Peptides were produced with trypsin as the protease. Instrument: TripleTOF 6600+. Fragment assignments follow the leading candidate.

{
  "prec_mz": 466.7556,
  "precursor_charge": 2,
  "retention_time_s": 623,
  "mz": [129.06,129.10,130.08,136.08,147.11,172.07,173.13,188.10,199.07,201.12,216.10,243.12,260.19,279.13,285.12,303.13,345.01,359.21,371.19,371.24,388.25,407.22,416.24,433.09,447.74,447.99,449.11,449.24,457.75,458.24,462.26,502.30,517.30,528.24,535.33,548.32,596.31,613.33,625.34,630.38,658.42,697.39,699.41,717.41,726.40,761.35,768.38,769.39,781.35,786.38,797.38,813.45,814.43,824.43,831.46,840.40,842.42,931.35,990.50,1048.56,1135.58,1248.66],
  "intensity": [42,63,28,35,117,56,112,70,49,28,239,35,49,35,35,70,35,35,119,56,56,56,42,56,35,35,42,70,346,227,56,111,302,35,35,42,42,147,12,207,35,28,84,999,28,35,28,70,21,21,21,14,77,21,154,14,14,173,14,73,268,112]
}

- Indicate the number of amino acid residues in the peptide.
  Residue count: 8.

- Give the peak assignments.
  147.11	y1 +K
260.19	y2 +L
388.25	y3 +Q
517.30	y4 +E
630.38	y5 +L
717.41	y6 +S
359.21	y6(2+)
831.46	y7 +N
416.24	y7(2+)
216.10	b2 +TN
303.13	b3 +S
129.10	y1-H2O
371.24	y3-NH3
699.41	y6-H2O
813.45	y7-H2O
814.43	y7-NH3
407.22	y7-H2O(2+)
199.07	b2-NH3
285.12	b3-H2O
528.24	b5-NH3
768.38	b7-H2O
188.10	a2
457.75	parent-H2O(2+)
458.24	parent-NH3(2+)
173.13	int. SL-CO
201.12	int. SL
371.19	int. LEQ

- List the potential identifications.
  TNSLEQLK, high, 99%